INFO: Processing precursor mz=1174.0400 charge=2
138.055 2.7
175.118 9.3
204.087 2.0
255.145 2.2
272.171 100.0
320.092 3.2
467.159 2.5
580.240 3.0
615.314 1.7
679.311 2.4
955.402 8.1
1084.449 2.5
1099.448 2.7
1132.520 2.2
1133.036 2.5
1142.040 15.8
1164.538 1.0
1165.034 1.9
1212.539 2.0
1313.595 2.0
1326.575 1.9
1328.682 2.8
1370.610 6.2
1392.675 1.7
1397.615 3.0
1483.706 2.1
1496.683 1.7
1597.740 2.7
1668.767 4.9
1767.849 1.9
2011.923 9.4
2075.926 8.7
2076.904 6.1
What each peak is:
m/z 175.118: y1
m/z 272.171: y2
m/z 955.402: y8
m/z 1084.449: y9
m/z 1212.539: y10
m/z 1313.595: y11
m/z 1370.610: y12
m/z 1483.706: y13
m/z 1597.740: y14
m/z 1668.767: y15
m/z 1767.849: y16
m/z 320.092: b3
m/z 467.159: b4
m/z 580.240: b5
m/z 679.311: b6
m/z 1392.675: b13
m/z 2075.926: b19
m/z 255.145: y2-NH3
m/z 615.314: b6-CH4SO
m/z 1328.682: b13-CH4SO
m/z 2011.923: b19-CH4SO
m/z 1142.040: precursor-CH4SO 2+
m/z 1165.034: precursor-H2O 2+
What it could be:
1. GDM(+15.99)FLVANLGTKEPC(+57.02)HSSDPR (0.99)
Modified residues: oxidation on M3 and carbamidomethylation on C15 | Elemental formula: C98H155N29O34S2 | Calculated mass: 2346.0733 Da | Precursor mass error: -3.3 ppm | Matched intensity: 88% | Bond coverage: 13 of 20 | Taxon: Homo sapiens | Residues the ladder does not order: G1-M3, P14-D19

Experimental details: Sample source (organism): Homo sapiens. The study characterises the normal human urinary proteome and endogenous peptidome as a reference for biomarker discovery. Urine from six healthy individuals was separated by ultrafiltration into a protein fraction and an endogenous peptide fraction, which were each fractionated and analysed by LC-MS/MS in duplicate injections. Sample details: material: urine; clinical group: healthy; extract: protein fraction (ultrafiltration retentate, digested); fraction: fraction 7-9; method: LC-MS/MS, Q Exactive. The experiment used HCD for fragmentation.